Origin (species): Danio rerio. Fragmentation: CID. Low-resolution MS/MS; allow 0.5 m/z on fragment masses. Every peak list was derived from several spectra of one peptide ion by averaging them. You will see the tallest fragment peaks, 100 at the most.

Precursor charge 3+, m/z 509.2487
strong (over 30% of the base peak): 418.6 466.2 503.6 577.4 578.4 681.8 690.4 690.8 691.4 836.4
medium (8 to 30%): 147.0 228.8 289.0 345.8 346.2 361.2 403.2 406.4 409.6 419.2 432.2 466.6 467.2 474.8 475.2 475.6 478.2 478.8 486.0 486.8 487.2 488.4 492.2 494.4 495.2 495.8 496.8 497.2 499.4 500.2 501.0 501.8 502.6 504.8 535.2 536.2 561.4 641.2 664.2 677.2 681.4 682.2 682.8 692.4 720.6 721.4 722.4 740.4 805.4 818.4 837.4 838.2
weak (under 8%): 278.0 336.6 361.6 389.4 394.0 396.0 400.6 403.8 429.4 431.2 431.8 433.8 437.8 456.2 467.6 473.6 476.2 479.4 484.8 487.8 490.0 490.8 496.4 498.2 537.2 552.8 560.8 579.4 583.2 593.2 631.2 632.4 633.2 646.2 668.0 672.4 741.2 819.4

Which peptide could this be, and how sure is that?
RASYVIDGEEC[Carbamidomethyl]VK (confident, 99%)

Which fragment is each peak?
345.8,b6++
361.2,y6++
403.2,b7++
406.4,y3
418.6,y7++
431.8,b8++
475.2,y8++
478.2,b4
503.6,precursor-H2O+++
535.2,y4
536.2,y4 isotope
560.8,b10++
577.4,b5
578.4,b5 isotope
672.4,b6-H2O
690.8,b12++
721.4,y6
805.4,b7
836.4,y7
837.4,y7 isotope

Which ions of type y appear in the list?
y3, y4, y6, y7 and y8.

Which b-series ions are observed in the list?
b4, b5, b6, b7, b8, b10 and b12.

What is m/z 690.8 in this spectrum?
The signal at m/z 690.8 corresponds to b12++, namely the first 12 residues (RASYVIDGEECV), charge 2+.